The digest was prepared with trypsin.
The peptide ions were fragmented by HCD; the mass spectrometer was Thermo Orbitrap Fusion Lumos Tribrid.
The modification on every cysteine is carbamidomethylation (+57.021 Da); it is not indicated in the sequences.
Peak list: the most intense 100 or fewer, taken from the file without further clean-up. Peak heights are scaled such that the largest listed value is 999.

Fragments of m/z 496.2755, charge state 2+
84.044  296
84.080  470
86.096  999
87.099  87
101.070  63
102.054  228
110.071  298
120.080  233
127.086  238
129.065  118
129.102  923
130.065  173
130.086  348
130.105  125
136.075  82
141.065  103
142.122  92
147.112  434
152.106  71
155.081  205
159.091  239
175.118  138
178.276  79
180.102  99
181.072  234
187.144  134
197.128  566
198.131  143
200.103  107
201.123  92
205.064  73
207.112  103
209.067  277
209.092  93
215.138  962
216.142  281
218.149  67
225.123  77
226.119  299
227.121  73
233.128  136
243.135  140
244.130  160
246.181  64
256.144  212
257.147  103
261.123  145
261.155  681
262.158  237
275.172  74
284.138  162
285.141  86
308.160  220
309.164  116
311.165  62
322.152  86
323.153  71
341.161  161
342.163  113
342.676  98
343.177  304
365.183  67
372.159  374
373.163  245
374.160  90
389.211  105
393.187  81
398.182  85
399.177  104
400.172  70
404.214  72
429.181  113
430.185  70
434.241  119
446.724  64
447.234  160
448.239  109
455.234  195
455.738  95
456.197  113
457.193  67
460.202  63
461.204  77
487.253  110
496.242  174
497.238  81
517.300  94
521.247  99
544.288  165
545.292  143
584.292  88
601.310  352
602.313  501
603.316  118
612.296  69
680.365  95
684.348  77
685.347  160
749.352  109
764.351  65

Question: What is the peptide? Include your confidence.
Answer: LTPYIEAGK
Conf.: 99%

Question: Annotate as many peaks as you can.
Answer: 147.112 -> y1; 275.172 -> y3; 404.214 -> y4; 517.300 -> y5; 680.365 -> y6; 389.211 -> y7(2+); 215.138 -> b2; 129.102 -> y1-H2O; 130.086 -> y1-NH3; 197.128 -> b2-H2O; 187.144 -> a2; 84.044 -> imm E-H2O; 84.080 -> imm K-NH3; 86.096 -> imm L/I; 102.054 -> imm E; 136.075 -> imm Y; 87.099 -> imm L/I+i; 130.105 -> y1-H2O+i; 198.131 -> b2-H2O+i; 216.142 -> b2+i

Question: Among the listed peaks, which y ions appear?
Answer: y1, y3, y4, y5, y6 and y7.

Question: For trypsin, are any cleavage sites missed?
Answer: No.

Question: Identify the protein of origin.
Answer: Probable serine carboxypeptidase CPVL (CPVL, Q9H3G5), residues 45 to 53.